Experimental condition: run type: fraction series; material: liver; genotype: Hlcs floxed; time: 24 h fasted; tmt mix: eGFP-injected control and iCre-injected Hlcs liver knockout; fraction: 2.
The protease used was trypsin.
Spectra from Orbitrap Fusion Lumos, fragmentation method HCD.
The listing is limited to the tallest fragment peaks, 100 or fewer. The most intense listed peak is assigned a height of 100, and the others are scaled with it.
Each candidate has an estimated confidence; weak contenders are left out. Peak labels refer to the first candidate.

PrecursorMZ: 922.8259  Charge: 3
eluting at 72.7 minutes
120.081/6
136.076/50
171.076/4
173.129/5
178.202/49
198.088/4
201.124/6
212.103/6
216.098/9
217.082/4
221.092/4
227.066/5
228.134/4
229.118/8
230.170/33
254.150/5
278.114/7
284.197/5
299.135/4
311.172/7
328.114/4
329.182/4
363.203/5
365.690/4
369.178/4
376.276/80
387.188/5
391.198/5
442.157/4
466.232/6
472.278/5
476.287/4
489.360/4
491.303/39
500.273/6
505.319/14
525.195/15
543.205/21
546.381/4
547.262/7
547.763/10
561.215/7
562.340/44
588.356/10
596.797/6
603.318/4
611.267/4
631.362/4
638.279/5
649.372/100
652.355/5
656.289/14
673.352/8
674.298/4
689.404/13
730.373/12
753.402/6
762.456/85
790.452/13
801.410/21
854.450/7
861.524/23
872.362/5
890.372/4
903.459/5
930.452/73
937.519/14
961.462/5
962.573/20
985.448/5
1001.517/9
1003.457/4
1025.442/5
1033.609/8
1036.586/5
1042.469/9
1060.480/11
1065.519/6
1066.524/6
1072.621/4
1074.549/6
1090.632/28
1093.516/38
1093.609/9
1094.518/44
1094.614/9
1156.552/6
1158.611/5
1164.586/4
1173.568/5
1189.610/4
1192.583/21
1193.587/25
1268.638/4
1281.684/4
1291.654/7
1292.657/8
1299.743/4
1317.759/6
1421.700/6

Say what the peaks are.
136.08 -> immonium Y; 173.13 -> int(TV-CO); 198.09 -> int(TN-H2O); 201.12 -> int(TV); 216.10 -> int(TN); 217.08 -> a2; 221.09 -> int(YG); 227.07 -> b2-H2O; 228.13 -> int(GGI); 229.12 -> int(DL); 230.17 -> whole tag; 278.11 -> int(YGG); 284.20 -> int(LGI); 311.17 -> int(NTI-H2O); 328.11 -> b3-H2O; 329.18 -> int(NTI); 376.28 -> y1; 387.19 -> int(TDLG); 391.20 -> int(LYGG); 442.16 -> b4-H2O; 491.30 -> y2; 543.21 -> b5-H2O; 561.22 -> b5; 562.34 -> y3; 631.36 -> y4-H2O; 649.37 -> y4; 656.29 -> b6-H2O; 674.30 -> b6; 762.46 -> y5; 861.52 -> y6; 872.36 -> b8-H2O; 890.37 -> b8; 962.57 -> y7; 985.45 -> b9-H2O; 1003.46 -> b9; 1033.61 -> y8; 1042.47 -> b10-H2O; 1060.48 -> b10; 1072.62 -> y9-H2O; 1090.63 -> y9; 1173.57 -> b11; 1268.64 -> b12-H2O; 1299.74 -> y12-H2O; 1317.76 -> y12

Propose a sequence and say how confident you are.
EDTNTITDLGILYGGIGATVISADK[TMT6plex]
Estimated confidence: 99%

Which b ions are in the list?
b5, b6, b8, b9, b10 and b11.